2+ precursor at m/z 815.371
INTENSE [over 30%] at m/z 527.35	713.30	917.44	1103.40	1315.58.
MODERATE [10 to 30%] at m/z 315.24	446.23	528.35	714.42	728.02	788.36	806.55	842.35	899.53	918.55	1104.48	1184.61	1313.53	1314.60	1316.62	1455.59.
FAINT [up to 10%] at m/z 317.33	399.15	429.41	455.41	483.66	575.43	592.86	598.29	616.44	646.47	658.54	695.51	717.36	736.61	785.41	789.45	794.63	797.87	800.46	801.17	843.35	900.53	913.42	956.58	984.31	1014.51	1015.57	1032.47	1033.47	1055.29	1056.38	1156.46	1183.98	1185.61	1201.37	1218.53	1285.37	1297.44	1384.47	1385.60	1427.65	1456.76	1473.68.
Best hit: SARPDADEAAAEEAAR (firm)
PTMs: none; Elemental formula: C64H104N22O28; Monoisotopic mass: 1628.7390 Da; Explained intensity: 86%; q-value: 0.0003; Neutral mass: 1628.727 Da; Order taken from the database: S1-A2, A11-E12
Ions assigned: 315.24 = b3, 317.33 = y3, 446.23 = y4, 527.35 = b5, 528.35 = b5 M+1, 598.29 = b6, 713.30 = b7, 714.42 = b7 M+1, 717.36 = y7, 736.61 = y14^2, 788.36 = y8, 789.45 = y8 M+1, 806.55 = precursor-H2O^2, 842.35 = b8, 843.35 = b8 M+1, 913.42 = b9, 917.44 = y9, 918.55 = y9 M+1, 984.31 = b10, 1014.51 = y10-H2O, 1015.57 = y10-H2O M+1, 1032.47 = y10, 1033.47 = y10 M+1, 1103.40 = y11, 1104.48 = y11 M+1, 1156.46 = a12, 1184.61 = b12, 1185.61 = b12 M+1, 1218.53 = y12, 1313.53 = b13, 1314.60 = b13 M+1, 1315.58 = y13, 1316.62 = y13 M+1, 1384.47 = b14, 1385.60 = b14 M+1, 1427.65 = a15, 1455.59 = b15, 1456.76 = b15 M+1

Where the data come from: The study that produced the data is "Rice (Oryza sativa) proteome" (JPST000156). The sample was sourced from Oryza sativa. Sample details: material: undifferentiated cultured cells; extract: tryptic digest; fraction: IEF fraction 1. Peptides were produced with trypsin as the protease. What were the spectra measured on? LTQ Orbitrap. Fragment m/z values are accurate only to about 0.5.